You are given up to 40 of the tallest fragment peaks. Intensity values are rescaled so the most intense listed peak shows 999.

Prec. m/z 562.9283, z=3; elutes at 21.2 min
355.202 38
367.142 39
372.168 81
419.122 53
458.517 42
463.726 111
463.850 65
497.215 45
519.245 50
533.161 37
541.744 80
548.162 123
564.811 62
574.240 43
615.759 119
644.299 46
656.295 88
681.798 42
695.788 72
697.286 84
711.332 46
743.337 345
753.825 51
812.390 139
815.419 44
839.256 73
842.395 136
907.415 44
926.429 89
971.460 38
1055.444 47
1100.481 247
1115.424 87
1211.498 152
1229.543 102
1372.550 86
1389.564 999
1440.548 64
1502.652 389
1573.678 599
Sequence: IAIC[+57.0215]EEEVSHEDAGK
Estimated confidence: very high, 99%
Mods: carbamidomethylation on C4
Calculated mass: 1685.7567 Da
Mass error: +3.8 ppm
Backbone bonds with an ion: 10 of 14
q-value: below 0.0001
Observed mass: 1685.763 Da
Stretches of unproven order: E11-K15
Interpreted peaks:
355.202 38 ?
367.142 39 ?
372.168 81 y7²⁺
419.122 53 int C[+57.0215]EE
458.517 42 ?
463.726 111 ?
463.850 65 ?
497.215 45 ?
519.245 50 y5
533.161 37 ?
541.744 80 y10-H2O²⁺
548.162 123 ?
564.811 62 ?
574.240 43 ?
615.759 119 ?
644.299 46 ?
656.295 88 y6
681.798 42 ?
695.788 72 ?
697.286 84 ?
711.332 46 ?
743.337 345 y7
753.825 51 ?
812.390 139 ?
815.419 44 ?
839.256 73 ?
842.395 136 y8
907.415 44 ?
926.429 89 b8-H2O
971.460 38 y9
1055.444 47 ?
1100.481 247 y10
1115.424 87 ?
1211.498 152 y11-H2O
1229.543 102 y11
1372.550 86 y12-NH3
1389.564 999 y12
1440.548 64 ?
1502.652 389 y13
1573.678 599 y14

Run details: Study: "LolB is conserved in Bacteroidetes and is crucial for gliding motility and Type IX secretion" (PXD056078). Species of origin: Flavobacterium johnsoniae. The proteins underwent trypsin digestion. Spectra were acquired on timsTOF Pro.